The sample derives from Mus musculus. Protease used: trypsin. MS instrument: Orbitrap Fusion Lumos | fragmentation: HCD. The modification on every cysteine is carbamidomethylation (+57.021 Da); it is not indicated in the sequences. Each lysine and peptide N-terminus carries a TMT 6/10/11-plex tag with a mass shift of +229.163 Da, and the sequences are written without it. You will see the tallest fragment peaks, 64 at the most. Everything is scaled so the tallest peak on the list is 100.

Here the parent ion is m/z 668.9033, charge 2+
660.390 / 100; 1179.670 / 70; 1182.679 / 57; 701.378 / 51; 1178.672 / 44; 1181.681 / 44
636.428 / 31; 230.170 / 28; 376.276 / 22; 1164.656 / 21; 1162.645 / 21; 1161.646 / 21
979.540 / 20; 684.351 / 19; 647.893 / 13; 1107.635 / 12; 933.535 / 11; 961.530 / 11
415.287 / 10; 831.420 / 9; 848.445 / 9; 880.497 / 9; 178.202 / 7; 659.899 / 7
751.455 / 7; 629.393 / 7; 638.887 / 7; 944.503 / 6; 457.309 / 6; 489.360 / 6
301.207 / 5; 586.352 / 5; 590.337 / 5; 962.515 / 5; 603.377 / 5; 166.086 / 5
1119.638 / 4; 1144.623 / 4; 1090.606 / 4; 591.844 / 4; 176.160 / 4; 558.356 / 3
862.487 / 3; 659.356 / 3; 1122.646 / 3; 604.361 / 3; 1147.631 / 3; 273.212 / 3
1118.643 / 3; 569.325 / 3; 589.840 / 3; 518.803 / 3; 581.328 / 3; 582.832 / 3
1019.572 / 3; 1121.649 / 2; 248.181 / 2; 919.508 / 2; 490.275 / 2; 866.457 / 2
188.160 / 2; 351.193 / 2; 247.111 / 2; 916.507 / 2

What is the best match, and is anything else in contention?
AREDFIK [confident]

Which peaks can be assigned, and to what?
660.390: p-NH3++
701.378: b(4)
636.428: y(3)
230.170: intact tag
376.276: y(1)
684.351: b(4)-NH3
933.535: a(6)
961.530: b(6)
831.420: b(5)-NH3
848.445: b(5)
880.497: y(5)
659.899: p-H2O++
751.455: y(4)
944.503: b(6)-NH3
457.309: b(2)
489.360: y(2)
301.207: b(1)
586.352: b(3)
558.356: a(3)
862.487: y(5)-H2O
273.212: a(1)
569.325: b(3)-NH3
518.803: y(6)++
1019.572: y(6)-NH3
351.193: b(4)++

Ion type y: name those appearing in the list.
y1, y2, y3, y4, y5 and y6.